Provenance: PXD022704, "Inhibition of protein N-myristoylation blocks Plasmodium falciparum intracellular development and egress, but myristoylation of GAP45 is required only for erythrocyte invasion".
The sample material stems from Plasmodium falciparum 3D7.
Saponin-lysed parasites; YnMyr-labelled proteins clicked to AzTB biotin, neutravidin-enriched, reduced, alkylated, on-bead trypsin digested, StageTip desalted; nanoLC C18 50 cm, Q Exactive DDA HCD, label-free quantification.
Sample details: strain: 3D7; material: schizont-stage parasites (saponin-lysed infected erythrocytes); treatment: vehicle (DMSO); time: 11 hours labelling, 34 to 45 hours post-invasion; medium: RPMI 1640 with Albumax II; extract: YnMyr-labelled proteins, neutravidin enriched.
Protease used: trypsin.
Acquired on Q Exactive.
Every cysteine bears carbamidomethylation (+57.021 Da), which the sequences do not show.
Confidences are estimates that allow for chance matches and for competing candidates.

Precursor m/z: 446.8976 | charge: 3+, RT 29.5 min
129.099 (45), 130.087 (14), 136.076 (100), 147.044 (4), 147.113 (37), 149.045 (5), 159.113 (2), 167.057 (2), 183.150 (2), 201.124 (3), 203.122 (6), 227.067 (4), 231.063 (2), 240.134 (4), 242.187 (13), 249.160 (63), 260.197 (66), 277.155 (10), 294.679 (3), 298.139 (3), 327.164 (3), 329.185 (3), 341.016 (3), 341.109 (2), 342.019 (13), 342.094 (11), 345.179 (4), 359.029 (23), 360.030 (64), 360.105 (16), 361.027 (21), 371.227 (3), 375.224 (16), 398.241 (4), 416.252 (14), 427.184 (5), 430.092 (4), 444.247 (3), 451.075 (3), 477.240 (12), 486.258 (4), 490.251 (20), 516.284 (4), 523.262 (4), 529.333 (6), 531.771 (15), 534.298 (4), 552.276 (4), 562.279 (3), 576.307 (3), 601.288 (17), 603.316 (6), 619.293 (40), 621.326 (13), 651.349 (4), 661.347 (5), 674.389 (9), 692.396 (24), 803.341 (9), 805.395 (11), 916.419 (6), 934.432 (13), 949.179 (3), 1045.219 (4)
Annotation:
* 147.11 = y1 +K
* 260.20 = y2 +I
* 375.22 = y3 +D
* 490.25 = y4 +N(deam)
* 619.29 = y5 +E
* 805.40 = y7 +SV
* 934.43 = y8 +E
* 531.77 = y9 2+ +K
* 277.16 = b2 +YI
* 534.30 = b4 +KE
* 621.33 = b5 +S
* 130.09 = y1-NH3
* 242.19 = y2-H2O
* 601.29 = y5-H2O
* 916.42 = y8-H2O
* 523.26 = y9-NH3 2+
* 516.28 = b4-H2O
* 603.32 = b5-H2O
* 249.16 = a2
* 231.06 = N(deam)D internal
* 327.16 = KES-H2O internal
* 342.09 = EN(deam)D-H2O internal
* 345.18 = KES internal
* 360.11 = EN(deam)D internal
* 371.23 = IKE internal
* 444.25 = KESV internal
* 136.08 = Imm-Y
Best hit: YIKESVEN(deam)DIK
Certainty: secure
Other candidates: none close
Mods: deamidation on N8
Molecular formula: C59H95N13O22
Theoretical neutral mass: 1337.6715 Da
Mass error: -0.4 ppm
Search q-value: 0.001
From protein: Merozoite surface protein 1 (MSP1, Q8I0U8)
Stretches of unproven order: Y1-I2